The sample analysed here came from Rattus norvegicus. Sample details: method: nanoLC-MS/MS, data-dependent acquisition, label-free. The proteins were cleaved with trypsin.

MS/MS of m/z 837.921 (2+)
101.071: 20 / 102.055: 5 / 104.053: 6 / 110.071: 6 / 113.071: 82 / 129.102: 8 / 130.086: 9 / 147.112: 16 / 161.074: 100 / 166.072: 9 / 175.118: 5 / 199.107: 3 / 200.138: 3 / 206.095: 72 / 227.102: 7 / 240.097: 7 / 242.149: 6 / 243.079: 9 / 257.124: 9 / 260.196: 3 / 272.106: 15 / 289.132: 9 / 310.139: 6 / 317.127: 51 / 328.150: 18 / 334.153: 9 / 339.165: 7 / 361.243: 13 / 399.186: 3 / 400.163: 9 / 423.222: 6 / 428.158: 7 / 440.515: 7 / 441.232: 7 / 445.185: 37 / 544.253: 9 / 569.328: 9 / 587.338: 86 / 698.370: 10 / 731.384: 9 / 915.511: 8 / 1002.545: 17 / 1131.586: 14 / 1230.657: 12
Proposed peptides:
1. (cam)-MQQVESSLQPETLK, probability 70%
Annotated peaks: 161.07 a1, 587.34 y5, 317.13 b2, 445.19 b3, 101.07 Imm-Q, 328.15 internal PET, 1002.55 y9, 147.11 y1, 1131.59 y10, 361.24 y3, 1230.66 y11, 698.37 y6-NH3, 544.25 b4, 257.12 internal QQ, 130.09 y1-NH3, 569.33 y5-H2O, 289.13 a2, 129.10 y1-H2O, 915.51 y8, 428.16 b3-NH3, 227.10 internal PE, 441.23 internal PETL, 242.15 internal LQ, 104.05 Imm-M, 310.14 internal PET-H2O, 102.06 Imm-E, 260.20 y2, 199.11 internal PE-CO